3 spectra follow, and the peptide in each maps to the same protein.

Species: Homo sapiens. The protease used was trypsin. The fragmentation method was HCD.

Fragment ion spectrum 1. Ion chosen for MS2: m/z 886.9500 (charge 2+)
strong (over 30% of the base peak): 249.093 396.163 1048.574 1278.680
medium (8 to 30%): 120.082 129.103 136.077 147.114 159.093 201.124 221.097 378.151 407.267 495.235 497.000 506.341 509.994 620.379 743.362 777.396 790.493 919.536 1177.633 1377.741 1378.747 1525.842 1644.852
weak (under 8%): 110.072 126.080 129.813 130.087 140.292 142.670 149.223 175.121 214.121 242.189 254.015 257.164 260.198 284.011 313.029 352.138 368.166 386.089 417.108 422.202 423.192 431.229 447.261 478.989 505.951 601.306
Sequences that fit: {"M(ox)TFVTEEEGINVFLK": "99%"}
Annotation: 147.114 is y1, 260.198 is y2, 407.267 is y3, 506.341 is y4, 620.379 is y5, 790.493 is y7, 919.536 is y8, 1048.574 is y9, 1177.633 is y10, 1278.680 is y11, 1377.741 is y12, 249.093 is b2, 396.163 is b3, 495.235 is b4, 129.103 is y1-H2O, 130.087 is y1-NH3, 242.189 is y2-H2O, 378.151 is b3-H2O, 221.097 is a2, 368.166 is a3, 201.124 is internal VT, 214.121 is internal NV, 120.082 is immonium F, 1378.747 is y12 isotope

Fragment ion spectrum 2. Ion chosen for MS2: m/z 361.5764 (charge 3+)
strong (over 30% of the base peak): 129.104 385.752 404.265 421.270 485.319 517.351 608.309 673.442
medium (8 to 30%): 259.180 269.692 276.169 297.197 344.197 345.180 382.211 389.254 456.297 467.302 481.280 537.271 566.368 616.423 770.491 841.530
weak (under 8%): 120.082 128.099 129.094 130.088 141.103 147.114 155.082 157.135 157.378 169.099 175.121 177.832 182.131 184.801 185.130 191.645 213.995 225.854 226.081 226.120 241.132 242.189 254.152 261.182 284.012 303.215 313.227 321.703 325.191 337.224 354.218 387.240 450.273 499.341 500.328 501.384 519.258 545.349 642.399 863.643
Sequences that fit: {"LKAPGVITRK": "99%"}
Annotation: 147.114 is y1, 303.215 is y2, 404.265 is y3, 517.351 is y4, 259.180 is y4^2+, 616.423 is y5, 673.442 is y6, 337.224 is y6^2+, 770.491 is y7, 385.752 is y7^2+, 841.530 is y8, 421.270 is y8^2+, 485.319 is y9^2+, 242.189 is b2, 313.227 is b3, 467.302 is b5, 566.368 is b6, 129.104 is y1-H2O, 130.088 is y1-NH3, 387.240 is y3-NH3, 499.341 is y4-H2O, 500.328 is y4-NH3, 450.273 is b5-NH3, 141.103 is internal AP-CO, 155.082 is internal PG, 169.099 is internal AP, 226.120 is internal APG, 254.152 is internal PGV, 297.197 is internal KAP, 325.191 is internal APGV, 354.218 is internal KAPG

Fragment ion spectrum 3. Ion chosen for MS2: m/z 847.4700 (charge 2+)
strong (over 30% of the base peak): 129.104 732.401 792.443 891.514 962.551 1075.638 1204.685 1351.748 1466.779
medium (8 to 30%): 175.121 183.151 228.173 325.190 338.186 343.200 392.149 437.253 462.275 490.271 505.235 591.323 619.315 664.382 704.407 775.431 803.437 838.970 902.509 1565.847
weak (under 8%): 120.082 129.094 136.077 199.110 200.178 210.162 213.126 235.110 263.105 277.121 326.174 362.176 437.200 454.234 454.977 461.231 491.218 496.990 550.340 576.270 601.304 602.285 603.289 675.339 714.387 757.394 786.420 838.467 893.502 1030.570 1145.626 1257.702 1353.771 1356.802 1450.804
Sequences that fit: {"KVDFELAVQNIVYR": "99%"}
Annotation: 175.121 is y1, 338.186 is y2, 437.253 is y3, 550.340 is y4, 664.382 is y5, 792.443 is y6, 891.514 is y7, 962.551 is y8, 1075.638 is y9, 1204.685 is y10, 1351.748 is y11, 1466.779 is y12, 1565.847 is y13, 228.173 is b2, 343.200 is b3, 490.271 is b4, 619.315 is b5, 732.401 is b6, 803.437 is b7, 902.509 is b8, 1030.570 is b9, 1257.702 is b11, 210.162 is b2-H2O, 325.190 is b3-H2O, 326.174 is b3-NH3, 601.304 is b5-H2O, 602.285 is b5-NH3, 714.387 is b6-H2O, 200.178 is a2, 462.275 is a4, 591.323 is a5, 704.407 is a6, 838.467 is p-H2O^2+, 838.970 is p-NH3^2+, 235.110 is internal DF-CO, 263.105 is internal DF, 277.121 is internal FE, 362.176 is internal VDF, 392.149 is internal DFE, 491.218 is internal VDFE, 505.235 is internal DFEL, 120.082 is immonium F, 136.077 is immonium Y

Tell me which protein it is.
24-hydroxycholesterol 7-alpha-hydroxylase (CYP39A1, Q9NYL5).

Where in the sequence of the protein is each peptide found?
MTFVTEEEGINVFLK (73-87), KVDFELAVQNIVYR (90-103), LKAPGVITRK (338-347).

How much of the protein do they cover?
Coverage = 39/469 residues = 8%.